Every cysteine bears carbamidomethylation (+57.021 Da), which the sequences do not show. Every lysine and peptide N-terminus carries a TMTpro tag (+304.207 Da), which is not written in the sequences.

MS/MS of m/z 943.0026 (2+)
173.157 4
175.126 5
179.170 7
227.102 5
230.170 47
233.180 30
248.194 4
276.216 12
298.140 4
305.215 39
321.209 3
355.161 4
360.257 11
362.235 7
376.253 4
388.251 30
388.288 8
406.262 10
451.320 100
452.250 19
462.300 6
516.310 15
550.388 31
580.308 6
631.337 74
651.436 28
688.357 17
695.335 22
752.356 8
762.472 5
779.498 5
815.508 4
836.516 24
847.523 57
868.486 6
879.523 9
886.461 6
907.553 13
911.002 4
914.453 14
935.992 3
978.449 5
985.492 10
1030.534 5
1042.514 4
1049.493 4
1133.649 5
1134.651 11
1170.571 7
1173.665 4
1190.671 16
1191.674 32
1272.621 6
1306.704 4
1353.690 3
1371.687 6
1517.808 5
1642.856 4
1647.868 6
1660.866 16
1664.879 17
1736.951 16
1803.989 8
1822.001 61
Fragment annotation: 298.140 [PEA internal] | 305.215 [tag ion] | 355.161 [GPEA internal] | 451.320 [y1] | 452.250 [b1] | 516.310 [b2-CH4SO] | 550.388 [y2] | 580.308 [b2] | 631.337 [b3-CH4SO] | 651.436 [y3] | 688.357 [b4-CH4SO] | 695.335 [b3] | 752.356 [b4] | 762.472 [y4-NH3] | 779.498 [y4] | 836.516 [y5] | 907.553 [y6] | 911.002 [prec-CH4SO^2+] | 914.453 [b6-CH4SO] | 978.449 [b6] | 985.492 [b7-CH4SO] | 1042.514 [b8-CH4SO] | 1049.493 [b7] | 1133.649 [y8] | 1170.571 [b9-CH4SO] | 1190.671 [y9]
Ranked matches:
1. M[Oxidation]QDGPEAGQTVK (confident, 99%)
Elemental formula: C67[13C]14H135N17[15N]4O27S
Theoretical neutral mass: 1883.9908 Da
Backbone bonds with an ion: 10 of 11
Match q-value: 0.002
From protein: Bis(5'-adenosyl)-triphosphatase (FHIT, P49789)
Residues: 82-93
Protein's organism: Homo sapiens
Peptide ends: one end was not made by the enzyme
Order not fixed by the main ion series: P5-E6

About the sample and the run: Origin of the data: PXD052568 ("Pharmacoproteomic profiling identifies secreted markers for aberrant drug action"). Origin (species): Homo sapiens. Conditions of this sample: strain: HepaRG. Digestion: trypsin.